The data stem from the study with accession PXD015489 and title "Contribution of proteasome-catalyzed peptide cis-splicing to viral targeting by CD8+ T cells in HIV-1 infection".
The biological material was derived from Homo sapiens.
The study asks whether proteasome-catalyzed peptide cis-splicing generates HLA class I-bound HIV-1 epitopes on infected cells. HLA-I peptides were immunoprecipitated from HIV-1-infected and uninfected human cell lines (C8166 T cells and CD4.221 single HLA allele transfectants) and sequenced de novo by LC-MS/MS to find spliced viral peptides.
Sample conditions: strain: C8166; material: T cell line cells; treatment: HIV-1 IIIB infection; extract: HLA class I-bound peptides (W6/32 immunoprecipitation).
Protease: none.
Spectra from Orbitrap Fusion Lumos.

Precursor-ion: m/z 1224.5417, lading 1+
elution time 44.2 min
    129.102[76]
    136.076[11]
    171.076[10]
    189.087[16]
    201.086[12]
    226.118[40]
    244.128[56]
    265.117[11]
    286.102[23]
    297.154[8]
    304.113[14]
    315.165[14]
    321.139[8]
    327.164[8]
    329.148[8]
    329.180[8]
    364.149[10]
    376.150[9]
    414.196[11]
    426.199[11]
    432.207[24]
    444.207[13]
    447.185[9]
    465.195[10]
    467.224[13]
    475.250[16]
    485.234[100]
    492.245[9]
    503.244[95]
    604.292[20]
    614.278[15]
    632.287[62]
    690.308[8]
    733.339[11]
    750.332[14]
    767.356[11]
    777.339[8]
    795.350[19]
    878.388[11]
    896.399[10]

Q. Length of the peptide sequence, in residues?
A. Its length is 10 residues.

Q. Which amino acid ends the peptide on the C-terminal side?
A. Y, that is, tyrosine.

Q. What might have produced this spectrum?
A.
#1 STDKAEYTFY 99%

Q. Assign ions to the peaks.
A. immonium Y 136.076; b2 189.087; internal-AE 201.086; internal-DK 244.128; internal-YT 265.117; b3 304.113; internal-DKA 315.165; y2 329.148; internal-KAE 329.180; internal-AEY 364.149; b4 432.207; internal-DKAE 444.207; internal-AEYT 465.195; a5 475.250; b5-H2O 485.234; internal-KAEY 492.245; b5 503.244; a6 604.292; b6-H2O 614.278; b6 632.287; a7 767.356; b7-H2O 777.339; b7 795.350; b8-H2O 878.388; b8 896.399